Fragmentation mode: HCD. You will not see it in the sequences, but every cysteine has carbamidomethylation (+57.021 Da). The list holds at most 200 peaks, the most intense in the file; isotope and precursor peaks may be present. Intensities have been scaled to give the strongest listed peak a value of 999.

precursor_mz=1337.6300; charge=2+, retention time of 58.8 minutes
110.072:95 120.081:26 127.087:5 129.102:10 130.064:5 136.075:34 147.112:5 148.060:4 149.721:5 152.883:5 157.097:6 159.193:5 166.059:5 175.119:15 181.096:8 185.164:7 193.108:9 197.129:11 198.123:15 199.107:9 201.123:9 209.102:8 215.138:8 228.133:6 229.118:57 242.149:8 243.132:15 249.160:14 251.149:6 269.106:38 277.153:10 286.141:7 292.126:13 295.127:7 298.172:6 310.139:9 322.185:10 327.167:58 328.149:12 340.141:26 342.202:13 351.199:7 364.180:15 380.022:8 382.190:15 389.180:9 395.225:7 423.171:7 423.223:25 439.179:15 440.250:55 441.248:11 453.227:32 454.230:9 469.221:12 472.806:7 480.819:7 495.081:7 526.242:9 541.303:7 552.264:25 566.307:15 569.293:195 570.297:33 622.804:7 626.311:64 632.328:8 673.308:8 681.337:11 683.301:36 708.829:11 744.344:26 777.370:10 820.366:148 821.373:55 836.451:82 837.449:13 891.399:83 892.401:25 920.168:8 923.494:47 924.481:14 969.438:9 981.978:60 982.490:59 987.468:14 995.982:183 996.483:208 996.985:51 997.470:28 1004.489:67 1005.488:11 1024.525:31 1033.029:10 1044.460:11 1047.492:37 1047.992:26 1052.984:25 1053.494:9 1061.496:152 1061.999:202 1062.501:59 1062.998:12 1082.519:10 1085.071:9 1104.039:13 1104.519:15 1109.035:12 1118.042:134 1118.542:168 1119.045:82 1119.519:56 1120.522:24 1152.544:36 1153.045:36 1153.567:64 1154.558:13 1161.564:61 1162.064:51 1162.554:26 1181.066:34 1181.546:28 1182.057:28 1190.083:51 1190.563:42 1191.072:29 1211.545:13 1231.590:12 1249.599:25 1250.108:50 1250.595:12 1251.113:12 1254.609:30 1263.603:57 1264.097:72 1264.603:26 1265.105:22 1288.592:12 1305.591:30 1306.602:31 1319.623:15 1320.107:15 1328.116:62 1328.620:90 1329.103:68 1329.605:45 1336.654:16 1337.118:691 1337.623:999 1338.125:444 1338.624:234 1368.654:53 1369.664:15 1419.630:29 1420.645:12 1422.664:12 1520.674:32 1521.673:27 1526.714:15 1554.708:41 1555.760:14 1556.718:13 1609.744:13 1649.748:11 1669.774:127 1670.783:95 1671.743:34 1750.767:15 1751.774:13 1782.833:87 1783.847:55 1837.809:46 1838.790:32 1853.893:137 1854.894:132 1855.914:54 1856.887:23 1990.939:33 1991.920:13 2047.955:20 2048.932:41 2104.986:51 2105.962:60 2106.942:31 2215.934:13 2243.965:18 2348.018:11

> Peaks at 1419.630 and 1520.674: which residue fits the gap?
Peak-to-peak difference 101.044; matches threonine (T), residue mass 101.048.

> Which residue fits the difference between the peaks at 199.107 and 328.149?
Spacing 129.042 -> glutamate (E), residue mass 129.043.

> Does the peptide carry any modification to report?
Yes. What should be reported: acetylation on the N-terminus.

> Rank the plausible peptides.
1. [Acetyl]-GVEIEGPLSTETNWDIAHMISGFE [highly likely]

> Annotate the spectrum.
y1 = 148.060, y2 = 295.127, y4 = 439.179, y5 = 552.264, y6 = 683.301, y7 = 820.366, y8 = 891.399, y9 = 1004.489, y10 = 1119.519, y11 = 1305.591, y12 = 1419.630, y13 = 1520.674, y14 = 1649.748, y15 = 1750.767, y16 = 1837.809, y18 = 2047.955, y19 = 2104.986, y19²⁺ = 1052.984, b2 = 199.107, b3 = 328.149, b9 = 924.481, b22²⁺ = 1190.563, y19-NH3²⁺ = 1044.460, b2-H2O = 181.096, b3-H2O = 310.139, b4-H2O = 423.223, b18-H2O²⁺ = 987.468, b19-NH3 = 2105.962, b22-H2O²⁺ = 1181.546, p-NH3²⁺ = 1329.103, p²⁺ = 1337.623, int. SGF = 292.126, int. IAH = 322.185, int. AHM = 340.141, int. VEI = 342.202, int. HMI = 382.190, int. IAHM = 453.227, int. HMIS = 469.221, imm. H = 110.072, imm. F = 120.081, int. IAHM iso1 = 454.230, y7 iso1 = 821.373, y8 iso1 = 892.401, y9 iso1 = 1005.488, y19²⁺ iso1 = 1053.494, y10 iso1 = 1120.522, b22-H2O²⁺ iso1 = 1182.057, b22²⁺ iso1 = 1191.072, y11 iso1 = 1306.602, p-NH3²⁺ iso1 = 1329.605, p²⁺ iso1 = 1338.125, p²⁺ iso2 = 1338.624, y12 iso1 = 1420.645, y13 iso1 = 1521.673, y15 iso1 = 1751.774

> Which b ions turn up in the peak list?
b2, b3, b9 and b22.